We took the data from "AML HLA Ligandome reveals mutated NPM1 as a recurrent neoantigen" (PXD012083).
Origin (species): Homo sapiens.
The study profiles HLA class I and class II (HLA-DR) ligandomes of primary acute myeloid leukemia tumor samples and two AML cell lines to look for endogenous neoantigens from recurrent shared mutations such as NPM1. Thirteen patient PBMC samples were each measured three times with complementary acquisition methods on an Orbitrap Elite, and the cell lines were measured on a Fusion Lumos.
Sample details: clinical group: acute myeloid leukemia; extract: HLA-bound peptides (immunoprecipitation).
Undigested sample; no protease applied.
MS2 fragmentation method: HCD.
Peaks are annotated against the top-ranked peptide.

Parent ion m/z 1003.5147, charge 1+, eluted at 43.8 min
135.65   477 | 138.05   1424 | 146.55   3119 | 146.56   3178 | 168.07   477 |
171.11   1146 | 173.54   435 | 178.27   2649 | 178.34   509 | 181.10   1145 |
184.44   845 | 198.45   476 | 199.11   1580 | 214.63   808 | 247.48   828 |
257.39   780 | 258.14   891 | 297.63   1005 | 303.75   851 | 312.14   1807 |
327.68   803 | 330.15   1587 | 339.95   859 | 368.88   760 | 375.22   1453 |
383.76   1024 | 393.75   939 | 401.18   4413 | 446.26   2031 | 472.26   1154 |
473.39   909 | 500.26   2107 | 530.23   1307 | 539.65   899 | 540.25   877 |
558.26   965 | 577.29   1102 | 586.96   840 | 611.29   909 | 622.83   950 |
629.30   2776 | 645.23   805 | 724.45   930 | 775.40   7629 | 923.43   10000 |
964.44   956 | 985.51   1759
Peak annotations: {"y3+ +VEK": 375.22, "y4+ +A": 446.26, "y7+ +PTM": 775.40, "b5+": 558.26, "b6+ +A": 629.30, "y2-H2O+": 258.14, "b5-H2O+": 540.25, "b6-H2O+": 611.29, "parent-H2O+": 985.51, "int PTM-H2O": 312.14, "int PTM": 330.15, "int PTMA": 401.18, "int PTMAV": 500.26}
Putative peptide: EVPTMAVEK, secure, 98%
Molecular formula: C43H74N10O15S; Calculated monoisotopic mass: 1002.5056 Da; Precursor error: +1.8 ppm; Backbone bonds with an ion: 3 of 8; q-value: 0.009; Source protein: DNA-directed RNA polymerases I and III subunit RPAC1 (POLR1C, O15160); Location: 83-91; Precursor neutral mass: 1002.507 Da